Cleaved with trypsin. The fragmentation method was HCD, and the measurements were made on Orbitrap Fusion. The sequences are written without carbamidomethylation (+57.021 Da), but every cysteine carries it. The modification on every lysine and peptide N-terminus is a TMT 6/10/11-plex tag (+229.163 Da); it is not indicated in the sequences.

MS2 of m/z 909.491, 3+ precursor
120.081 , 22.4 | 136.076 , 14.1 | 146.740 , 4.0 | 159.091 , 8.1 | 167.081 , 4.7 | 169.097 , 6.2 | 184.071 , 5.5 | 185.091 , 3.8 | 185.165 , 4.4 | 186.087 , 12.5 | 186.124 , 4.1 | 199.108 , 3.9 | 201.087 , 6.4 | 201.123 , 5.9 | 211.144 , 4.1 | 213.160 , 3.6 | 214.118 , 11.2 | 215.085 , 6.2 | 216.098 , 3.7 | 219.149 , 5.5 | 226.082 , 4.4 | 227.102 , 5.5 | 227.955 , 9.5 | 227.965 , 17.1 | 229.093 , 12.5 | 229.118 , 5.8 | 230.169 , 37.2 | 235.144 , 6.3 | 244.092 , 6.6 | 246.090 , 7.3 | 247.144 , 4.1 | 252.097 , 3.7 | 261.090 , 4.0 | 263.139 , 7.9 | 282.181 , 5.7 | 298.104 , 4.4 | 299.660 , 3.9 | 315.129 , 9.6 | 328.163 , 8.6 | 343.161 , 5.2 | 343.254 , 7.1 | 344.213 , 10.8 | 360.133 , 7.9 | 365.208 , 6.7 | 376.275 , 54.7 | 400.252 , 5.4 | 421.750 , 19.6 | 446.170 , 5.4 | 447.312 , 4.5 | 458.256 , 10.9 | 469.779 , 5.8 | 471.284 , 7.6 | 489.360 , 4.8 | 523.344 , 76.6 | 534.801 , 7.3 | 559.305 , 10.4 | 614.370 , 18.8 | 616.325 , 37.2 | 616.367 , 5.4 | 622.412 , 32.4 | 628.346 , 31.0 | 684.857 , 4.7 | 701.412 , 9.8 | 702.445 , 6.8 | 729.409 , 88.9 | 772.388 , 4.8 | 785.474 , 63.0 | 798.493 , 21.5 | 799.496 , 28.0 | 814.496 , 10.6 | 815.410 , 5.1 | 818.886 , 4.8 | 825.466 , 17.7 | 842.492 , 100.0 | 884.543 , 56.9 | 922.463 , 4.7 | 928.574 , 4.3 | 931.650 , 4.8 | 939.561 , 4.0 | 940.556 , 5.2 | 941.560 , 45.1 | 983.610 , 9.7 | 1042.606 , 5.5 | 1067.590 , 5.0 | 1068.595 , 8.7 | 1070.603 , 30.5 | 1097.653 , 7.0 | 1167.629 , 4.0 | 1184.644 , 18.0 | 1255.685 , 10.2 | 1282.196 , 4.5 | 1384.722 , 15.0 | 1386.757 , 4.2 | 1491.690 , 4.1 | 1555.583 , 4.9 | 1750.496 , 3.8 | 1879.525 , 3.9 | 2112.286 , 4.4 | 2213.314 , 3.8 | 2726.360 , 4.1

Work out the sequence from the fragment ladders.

A neutral mass of 2725.451 Da follows from the precursor at m/z 909.491 with charge 3+.

y-ion ladder, read starting at the C-terminus, from H2O plus a proton (19.018):
y1 376.275: +357.257 = K(+229.16)
y2 523.344: +147.069 = F
y3 622.412: +99.068 = V
y4 785.474: +163.062 = Y
y5 884.543: +99.069 = V
y6 983.610: +99.067 = V
y7 1097.653: +114.043 = N
Remainder from the last y ion to MH+: 1628.81 = a stretch that the mass alone does not identify

The b ladder begins at 1.007 (a proton) and is read from the N-terminus:
b1 344.213: +343.206 = N with the terminal +229.16
b2 458.256: +114.043 = N
b3 559.305: +101.049 = T
b4 616.325: +57.020 = G
b5 729.409: +113.084 = L/I
b6 842.492: +113.083 = L/I
b7 941.560: +99.068 = V
b8 1070.603: +129.043 = E
b9 1184.644: +114.041 = N
b10 1255.685: +71.041 = A
b11 1384.722: +129.037 = E

Across the two ladders, b 1384.722 to the complement of y 1097.653: 245.09 = a gap, perhaps M + N

These steps get as far as NNTGLLVENAE<gap 245.09>NVVYVFK, leaving the gaps open. L stands for leucine or isoleucine, which have the same mass.

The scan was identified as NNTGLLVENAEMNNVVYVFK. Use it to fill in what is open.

MN accounts for the 245.09 gap (calc. 245.083).
Whole peptide: calculated 2725.451 Da, measured 2725.451.

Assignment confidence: high, 99%
Fragment ions: b6 842.492, b5 729.409, y2 523.344, y4 785.474, y5 884.543, y1 376.275, b7 941.560, intact tag 230.169, b4 616.325, y3 622.412, b8 1070.603, Imm-F 120.081, b9 1184.644, b6-NH3 825.466, b11 1384.722, Imm-Y 136.076, NA internal 186.087, NN internal 229.093, NV internal 214.118, b2 458.256, b1 344.213, a6 814.496, b3 559.305, b10 1255.685, a5 701.412, y6 983.610, ENA internal 315.129, NNV internal 328.163, VY internal 263.139, MNN internal 360.133, MN internal 246.090, y7 1097.653, EN internal 244.092, AE internal 201.087, VY-CO internal 235.144, VE-CO internal 201.123, VE internal 229.118, a8 1042.606, VF-CO internal 219.149, NAEM internal 446.170, VEN internal 343.161, EN-H2O internal 226.082, LV-CO internal 185.165, VF internal 247.144, NV-CO internal 186.124, b9-NH3 1167.629, EM internal 261.090, NT internal 216.098, LV internal 213.160